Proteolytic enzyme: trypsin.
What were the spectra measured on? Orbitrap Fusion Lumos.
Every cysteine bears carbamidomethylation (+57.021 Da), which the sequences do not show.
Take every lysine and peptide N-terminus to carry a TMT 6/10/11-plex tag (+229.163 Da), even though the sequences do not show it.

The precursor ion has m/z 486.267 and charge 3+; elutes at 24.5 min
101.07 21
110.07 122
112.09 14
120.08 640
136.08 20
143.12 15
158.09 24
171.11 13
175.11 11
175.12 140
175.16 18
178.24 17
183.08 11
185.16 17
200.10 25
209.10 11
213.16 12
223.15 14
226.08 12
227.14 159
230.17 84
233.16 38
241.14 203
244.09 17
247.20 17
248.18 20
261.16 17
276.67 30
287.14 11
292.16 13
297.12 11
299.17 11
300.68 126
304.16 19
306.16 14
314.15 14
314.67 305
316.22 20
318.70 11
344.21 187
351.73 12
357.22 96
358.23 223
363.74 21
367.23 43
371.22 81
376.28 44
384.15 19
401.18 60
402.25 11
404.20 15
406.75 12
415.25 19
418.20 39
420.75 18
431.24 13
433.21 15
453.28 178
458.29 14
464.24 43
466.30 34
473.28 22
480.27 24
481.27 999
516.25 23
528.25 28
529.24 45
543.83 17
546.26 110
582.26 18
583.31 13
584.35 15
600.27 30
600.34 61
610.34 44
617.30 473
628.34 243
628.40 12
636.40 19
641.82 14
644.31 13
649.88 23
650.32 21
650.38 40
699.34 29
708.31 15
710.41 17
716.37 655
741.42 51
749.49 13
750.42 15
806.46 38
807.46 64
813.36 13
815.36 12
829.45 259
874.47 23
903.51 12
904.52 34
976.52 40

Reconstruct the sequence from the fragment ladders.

With m/z 486.267 and charge 3+, the precursor has a neutral mass of 1455.779 Da.

y fragments, read from the C-terminus, starting with one water and one proton (19.018):
y1 175.12: +156.10 = R
y2 304.16: +129.04 = E
y3 418.20: +114.04 = N
y4 546.26: +128.06 = Q
y5 617.30: +71.04 = A
y6 716.37: +99.07 = V
y7 829.45: +113.08 = L/I
y8 976.52: +147.07 = F
How far from the last y ion to MH+? 480.27 = possibly H + N, after taking off the terminal +229.16

b ladder as read from the N-terminus, with a proton (1.007) as the base:
b1 344.21: +343.20 = N with the terminal +229.16
b2 481.27: +137.06 = H
b3 628.34: +147.07 = F
b4 741.42: +113.08 = L/I

For the matched peptide, NHFIVAQNER, the calculated mass is 1455.779 Da. The ladders do not distinguish L from I.

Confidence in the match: 99%
Peak annotations:
101.07 imm(Q)
110.07 imm(H)
112.09 imm(R-NH3)
120.08 imm(F)
143.12 int VA-CO
158.09 y1-NH3
171.11 int VA
175.12 y1
185.16 int IV-CO
200.10 int AQ
213.16 int IV
226.08 int NE-H2O
230.17 whole tag
233.16 int FI-CO
241.14 b2++
244.09 int NE
261.16 int FI
287.14 y2-NH3
299.17 int VAQ
304.16 y2
306.16 b3-NH3++
314.15 int AQN
314.67 b3++
316.22 a1
344.21 b1
371.22 b4++
401.18 y3-NH3
418.20 y3
420.75 b5++
453.28 a2
464.24 b2-NH3
481.27 b2
528.25 y4-H2O
529.24 y4-NH3
546.26 y4
600.27 y5-NH3
600.34 a3
617.30 y5
628.34 b3
699.34 y6-NH3
716.37 y6
741.42 b4
829.45 y7
976.52 y8